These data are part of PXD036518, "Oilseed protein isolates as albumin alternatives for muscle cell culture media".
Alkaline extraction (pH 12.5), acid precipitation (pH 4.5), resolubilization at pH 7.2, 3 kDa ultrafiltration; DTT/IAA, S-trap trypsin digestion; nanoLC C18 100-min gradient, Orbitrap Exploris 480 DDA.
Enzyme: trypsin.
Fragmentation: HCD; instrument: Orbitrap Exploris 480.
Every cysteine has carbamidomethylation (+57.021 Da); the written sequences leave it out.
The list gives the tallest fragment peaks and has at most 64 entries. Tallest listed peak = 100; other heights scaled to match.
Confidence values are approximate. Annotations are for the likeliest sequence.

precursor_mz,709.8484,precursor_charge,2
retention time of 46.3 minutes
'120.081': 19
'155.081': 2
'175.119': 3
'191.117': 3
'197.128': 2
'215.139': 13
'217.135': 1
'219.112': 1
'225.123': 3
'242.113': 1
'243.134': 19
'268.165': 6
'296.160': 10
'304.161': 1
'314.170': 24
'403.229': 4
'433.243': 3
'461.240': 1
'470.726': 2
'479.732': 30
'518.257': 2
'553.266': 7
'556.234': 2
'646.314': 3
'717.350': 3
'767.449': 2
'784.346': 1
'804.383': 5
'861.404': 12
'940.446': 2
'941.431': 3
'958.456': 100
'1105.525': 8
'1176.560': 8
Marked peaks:
mz,ion
175.119,y(1) +R
304.161,y(2) +E
403.229,y(3) +V
518.257,y(4) +D
646.314,y(5) +Q
717.350,y(6) +A
804.383,y(7) +S
861.404,y(8) +G
958.456,y(9) +P
479.732,y(9)^2+
1105.525,y(10) +F
553.266,y(10)^2+
1176.560,y(11) +A
243.134,b(2) +EL
314.170,b(3) +A
461.240,b(4) +F
940.446,y(9)-H2O
941.431,y(9)-NH3
470.726,y(9)-H2O^2+
225.123,b(2)-H2O
296.160,b(3)-H2O
215.139,a(2)
433.243,a(4)
155.081,int. PG
191.117,int. AF-CO
219.112,int. AF
242.113,int. PGS
556.234,int. PGSAQD
120.081,imm(F)
Shortlist:
  ELAFPGSAQDVER: firm
Molecular formula: C61H95N17O22
Theoretical neutral mass: 1417.6838 Da
Mass error: -1.1 ppm
Matched intensity: 96%
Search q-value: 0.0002
Measured neutral mass: 1417.682 Da
Order not fixed by the main ion series: E1-L2